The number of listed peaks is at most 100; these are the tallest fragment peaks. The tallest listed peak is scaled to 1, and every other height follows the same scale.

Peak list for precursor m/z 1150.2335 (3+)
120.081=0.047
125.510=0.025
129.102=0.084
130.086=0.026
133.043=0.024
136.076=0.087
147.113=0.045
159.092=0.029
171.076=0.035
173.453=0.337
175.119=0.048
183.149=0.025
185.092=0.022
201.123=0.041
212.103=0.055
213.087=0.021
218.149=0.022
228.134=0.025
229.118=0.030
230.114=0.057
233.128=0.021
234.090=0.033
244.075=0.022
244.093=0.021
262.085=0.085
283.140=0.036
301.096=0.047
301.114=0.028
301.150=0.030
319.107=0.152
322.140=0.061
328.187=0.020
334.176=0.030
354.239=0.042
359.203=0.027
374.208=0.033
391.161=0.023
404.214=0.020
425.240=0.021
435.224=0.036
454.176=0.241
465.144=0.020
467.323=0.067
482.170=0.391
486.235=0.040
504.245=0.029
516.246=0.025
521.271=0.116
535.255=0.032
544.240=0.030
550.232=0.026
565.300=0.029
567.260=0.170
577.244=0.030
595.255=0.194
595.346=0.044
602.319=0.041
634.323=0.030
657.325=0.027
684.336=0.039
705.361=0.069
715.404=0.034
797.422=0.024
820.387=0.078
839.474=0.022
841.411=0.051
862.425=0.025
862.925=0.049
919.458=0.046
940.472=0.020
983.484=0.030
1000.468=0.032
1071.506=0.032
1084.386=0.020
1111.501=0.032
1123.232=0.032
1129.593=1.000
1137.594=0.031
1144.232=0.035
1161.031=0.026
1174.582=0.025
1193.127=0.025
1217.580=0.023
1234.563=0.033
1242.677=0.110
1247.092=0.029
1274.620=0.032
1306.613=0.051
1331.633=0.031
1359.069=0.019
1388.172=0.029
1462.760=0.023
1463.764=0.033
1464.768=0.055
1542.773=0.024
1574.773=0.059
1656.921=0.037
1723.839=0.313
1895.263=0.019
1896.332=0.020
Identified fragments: {"147.113": "y(1) +K", "595.346": "y(5)", "1000.468": "y(8) +EEM(ox)", "1071.506": "y(9) +A", "1234.563": "y(10) +Y", "1111.501": "y(20)++", "1161.031": "y(21)++ +V", "1217.580": "y(22)++ +I", "1331.633": "y(24)++ +DI", "1388.172": "y(25)++ +L", "1574.773": "y(28)++ +PYL", "230.114": "b(2) +QT", "301.150": "b(3) +A", "129.102": "y(1)-H2O", "130.086": "y(1)-NH3", "1542.773": "y(28)-CH4SO++", "212.103": "b(2)-H2O", "213.087": "b(2)-NH3", "283.140": "b(3)-H2O", "544.240": "b(5)-NH3", "657.325": "b(6)-NH3", "1144.232": "parent-H2O+++", "136.076": "Imm-Y"}
Proposed peptides:
- QTAPYLLDIIVSNGKDEAQSAYAEEM(ox)YTALK [0.90]
PTMs: oxidation on M26; Error: +0.9 ppm; Matched intensity: 15%; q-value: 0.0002; Neutral mass: 3447.679 Da

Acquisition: Organisms in this study: Sulfurospirillum multivorans and Sulfurospirillum cavolei NBRC 109482. Sample conditions: material: cells; extract: crude extract, short SDS gel cleanup. Digestion protease: trypsin. Setup: Orbitrap Fusion, HCD.